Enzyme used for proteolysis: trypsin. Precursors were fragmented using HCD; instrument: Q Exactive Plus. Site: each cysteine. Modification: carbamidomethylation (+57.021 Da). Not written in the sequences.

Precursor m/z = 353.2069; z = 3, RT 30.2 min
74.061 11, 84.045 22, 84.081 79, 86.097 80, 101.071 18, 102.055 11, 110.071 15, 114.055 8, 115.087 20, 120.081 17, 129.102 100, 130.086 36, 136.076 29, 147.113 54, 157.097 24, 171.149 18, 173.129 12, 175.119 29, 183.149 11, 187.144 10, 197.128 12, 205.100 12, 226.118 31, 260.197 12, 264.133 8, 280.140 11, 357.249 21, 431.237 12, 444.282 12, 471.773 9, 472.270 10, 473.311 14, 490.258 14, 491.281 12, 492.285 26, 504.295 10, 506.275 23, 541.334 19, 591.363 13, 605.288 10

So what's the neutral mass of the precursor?
Evaluating 3 × (m/z − 1.00728) gives 1056.599 Da.

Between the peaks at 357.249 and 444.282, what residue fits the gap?
For a gap of 87.033, the match is serine (S), with residue mass 87.032.

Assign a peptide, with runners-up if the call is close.
PQYKPSPLK
Assignment confidence: 0.99

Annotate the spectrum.
ion	m/z
y(1)++	74.061
immonium Q-NH3	84.045
immonium K-NH3	84.081
immonium L/I	86.097
immonium Q	101.071
y(1)-H2O+	129.102
y(1)-NH3+	130.086
immonium Y	136.076
y(1)+	147.113
b(2)+	226.118
y(2)+	260.197
y(3)+	357.249
y(4)+	444.282
y(8)-H2O++	471.773
y(8)-NH3++	472.270
y(5)+	541.334